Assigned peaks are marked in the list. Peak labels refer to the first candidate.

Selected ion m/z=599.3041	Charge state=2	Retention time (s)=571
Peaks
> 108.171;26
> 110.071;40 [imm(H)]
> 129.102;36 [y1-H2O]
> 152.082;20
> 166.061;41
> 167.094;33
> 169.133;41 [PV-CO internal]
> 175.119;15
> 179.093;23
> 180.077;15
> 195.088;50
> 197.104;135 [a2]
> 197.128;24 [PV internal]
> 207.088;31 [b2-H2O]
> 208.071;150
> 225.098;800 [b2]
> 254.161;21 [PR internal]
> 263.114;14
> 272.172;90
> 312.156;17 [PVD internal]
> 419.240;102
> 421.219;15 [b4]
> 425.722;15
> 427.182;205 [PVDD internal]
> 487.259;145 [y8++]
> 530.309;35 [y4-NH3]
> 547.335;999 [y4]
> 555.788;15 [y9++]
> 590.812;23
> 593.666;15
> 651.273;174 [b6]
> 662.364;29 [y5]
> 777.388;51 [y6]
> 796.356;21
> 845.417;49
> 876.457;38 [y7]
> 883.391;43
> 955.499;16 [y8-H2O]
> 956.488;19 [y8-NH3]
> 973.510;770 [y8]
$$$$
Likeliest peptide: SHPVDDPRFK (confidence 99%)
PTMs: none
Chemical formula: C53H80N16O16
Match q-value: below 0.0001
Protein: 3-isopropylmalate dehydratase (Amuc_0667, B2UPW9)
Protein's organism: Akkermansia muciniphila

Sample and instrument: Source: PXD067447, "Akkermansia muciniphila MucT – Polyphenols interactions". Source species: Akkermansia muciniphila ATCC BAA-835. Experimental condition: strain: MucT (ATCC BAA-835); material: cells; medium: basal medium; treatment: vehicle control; time: 21 h. Proteins were cut into peptides with trypsin. MS/MS on Orbitrap Exploris 480, fragmentation by HCD.